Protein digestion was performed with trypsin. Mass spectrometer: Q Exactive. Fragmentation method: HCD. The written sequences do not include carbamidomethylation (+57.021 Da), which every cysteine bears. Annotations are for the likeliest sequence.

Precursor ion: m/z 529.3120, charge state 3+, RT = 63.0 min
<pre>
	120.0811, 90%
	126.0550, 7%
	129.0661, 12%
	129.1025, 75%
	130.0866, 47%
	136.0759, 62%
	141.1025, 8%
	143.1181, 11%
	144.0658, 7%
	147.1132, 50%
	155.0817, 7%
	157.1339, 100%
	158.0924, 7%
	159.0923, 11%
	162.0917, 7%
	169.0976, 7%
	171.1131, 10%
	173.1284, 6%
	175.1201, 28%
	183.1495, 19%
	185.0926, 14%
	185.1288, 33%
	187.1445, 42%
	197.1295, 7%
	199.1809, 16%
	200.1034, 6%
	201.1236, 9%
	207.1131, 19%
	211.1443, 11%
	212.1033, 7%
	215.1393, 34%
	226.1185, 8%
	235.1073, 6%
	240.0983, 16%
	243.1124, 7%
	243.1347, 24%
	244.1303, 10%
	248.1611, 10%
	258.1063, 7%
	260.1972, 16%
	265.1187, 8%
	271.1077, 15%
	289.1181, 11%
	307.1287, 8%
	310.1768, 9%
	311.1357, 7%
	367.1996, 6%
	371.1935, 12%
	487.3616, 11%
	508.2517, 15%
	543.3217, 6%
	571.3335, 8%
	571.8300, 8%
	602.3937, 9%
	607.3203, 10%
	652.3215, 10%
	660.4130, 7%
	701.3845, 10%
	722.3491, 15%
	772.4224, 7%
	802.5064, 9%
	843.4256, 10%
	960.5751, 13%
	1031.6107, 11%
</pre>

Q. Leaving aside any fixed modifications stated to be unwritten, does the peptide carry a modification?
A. No modification to report.

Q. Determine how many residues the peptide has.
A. A total of 15 residues.

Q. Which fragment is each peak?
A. y1 at 147.1132, y2 at 260.1972, y4 at 487.3616, y5 at 602.3937, y7 at 802.5064, y9 at 960.5751, y10 at 1031.6107, b2 at 185.1288, y1-H2O at 129.1025, y1-NH3 at 130.0866, y11-H2O^2 at 571.3335, y11-NH3^2 at 571.8300, a2 at 157.1339, LEQ internal at 371.1935

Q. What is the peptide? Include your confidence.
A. AILEQAGTSIDKVIK
Chance of being right: 99%

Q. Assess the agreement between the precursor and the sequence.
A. Taking 529.3102 as the calculated m/z, the error equals +3.5 ppm.